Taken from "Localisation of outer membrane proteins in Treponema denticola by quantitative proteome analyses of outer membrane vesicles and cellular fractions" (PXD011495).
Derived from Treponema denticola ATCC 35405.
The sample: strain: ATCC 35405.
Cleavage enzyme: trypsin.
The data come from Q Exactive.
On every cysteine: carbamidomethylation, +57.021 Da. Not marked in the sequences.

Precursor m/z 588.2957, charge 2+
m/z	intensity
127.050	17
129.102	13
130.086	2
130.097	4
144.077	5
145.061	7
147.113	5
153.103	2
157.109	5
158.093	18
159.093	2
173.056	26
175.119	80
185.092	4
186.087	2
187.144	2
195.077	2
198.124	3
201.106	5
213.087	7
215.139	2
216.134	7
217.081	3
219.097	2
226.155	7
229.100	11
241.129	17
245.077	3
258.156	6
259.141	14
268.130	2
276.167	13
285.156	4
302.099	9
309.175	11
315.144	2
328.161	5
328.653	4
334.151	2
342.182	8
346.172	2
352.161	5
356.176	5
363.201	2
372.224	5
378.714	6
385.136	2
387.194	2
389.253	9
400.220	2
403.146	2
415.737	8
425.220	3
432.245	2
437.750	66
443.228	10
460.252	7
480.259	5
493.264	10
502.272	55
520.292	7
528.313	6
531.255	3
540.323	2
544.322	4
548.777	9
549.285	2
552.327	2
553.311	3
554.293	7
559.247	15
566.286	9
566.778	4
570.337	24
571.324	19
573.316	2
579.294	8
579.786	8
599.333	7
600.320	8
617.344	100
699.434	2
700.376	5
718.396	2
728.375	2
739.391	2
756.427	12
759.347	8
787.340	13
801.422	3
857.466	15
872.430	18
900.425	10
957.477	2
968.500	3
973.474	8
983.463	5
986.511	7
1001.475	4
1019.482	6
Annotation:
mz,ion
175.119,y1 +R
276.167,y2 +T
389.253,y3 +L
520.292,y4 +M
617.344,y5 +P
309.175,y5^2
437.750,y7^2 +TR
502.272,y8^2 +E
173.056,b2 +GD
302.099,b3 +E
403.146,b4 +T
559.247,b5 +R
328.653,b6^2 +P
787.340,b7 +M
900.425,b8 +L
1001.475,b9 +T
157.109,y1-18
158.093,y1-17
258.156,y2-18
259.141,y2-17
372.224,y3-17
599.333,y5-18
600.320,y5-17
378.714,y6-17^2
857.466,y7-17
986.511,y8-17
493.264,y8-18^2
385.136,b4-18
983.463,b9-18
145.061,a2
531.255,a5
759.347,a7
872.430,a8
973.474,a9
579.294,prec-18^2
579.786,prec-17^2
187.144,LT-28 internal
201.106,PM-28 internal
215.139,LT internal
217.081,DE-28 internal
229.100,PM internal
245.077,DE internal
342.182,PML internal
Peptide call: GDETRPMLTR (prob. 99%)
Intensity explained: 67%
Bonds covered: 8 of 9
Organism: Treponema denticola
Order not shown by the fragments: G1-D2